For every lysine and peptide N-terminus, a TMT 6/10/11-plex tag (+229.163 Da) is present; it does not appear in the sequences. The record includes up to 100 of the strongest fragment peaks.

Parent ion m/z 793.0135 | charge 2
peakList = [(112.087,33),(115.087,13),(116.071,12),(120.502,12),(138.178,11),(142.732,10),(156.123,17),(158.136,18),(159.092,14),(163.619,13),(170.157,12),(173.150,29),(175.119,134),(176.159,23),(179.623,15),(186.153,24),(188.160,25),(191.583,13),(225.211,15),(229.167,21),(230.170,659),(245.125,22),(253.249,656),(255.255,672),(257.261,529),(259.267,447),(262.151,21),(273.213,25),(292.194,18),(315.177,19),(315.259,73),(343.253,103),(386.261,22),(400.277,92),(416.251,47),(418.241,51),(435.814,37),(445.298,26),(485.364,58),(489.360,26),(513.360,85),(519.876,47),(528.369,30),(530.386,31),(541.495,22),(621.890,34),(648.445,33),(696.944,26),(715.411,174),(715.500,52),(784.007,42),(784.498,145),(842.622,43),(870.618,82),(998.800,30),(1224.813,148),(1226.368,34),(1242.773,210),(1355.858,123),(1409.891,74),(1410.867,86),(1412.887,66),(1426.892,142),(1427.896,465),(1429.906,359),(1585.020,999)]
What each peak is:
112.087 Imm-R-NH3
175.119 y1+
230.170 cleaved tag
245.125 y2-NH3+
262.151 y2+
315.259 a1+
343.253 b1+
400.277 b2+
418.241 y4+
485.364 a3+
513.360 b3+
621.890 y10++
715.411 y7+
784.007 prec-H2O++
784.498 prec-NH3++
842.622 a4+
870.618 b4+
1224.813 b8+
1242.773 y10+
1585.020 prec+
Candidates, best first: {"LGLKPVTGVSR": "99%"}
Chemical formula: C66[13C]8H131N17[15N]2O18 | Matched intensity: 42% | Protein: NAC-A/B domain-containing protein (KIW84_052230, A0A9D5AEM8) | Order not fixed by the main ion series: P5-T7

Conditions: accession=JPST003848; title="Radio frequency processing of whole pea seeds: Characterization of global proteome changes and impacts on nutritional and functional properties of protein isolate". Species of origin: Lathyrus oleraceus subsp. oleraceus. Sample conditions: material: seed protein isolate. The peptides come from proteins digested with trypsin. The instrument was Q Exactive.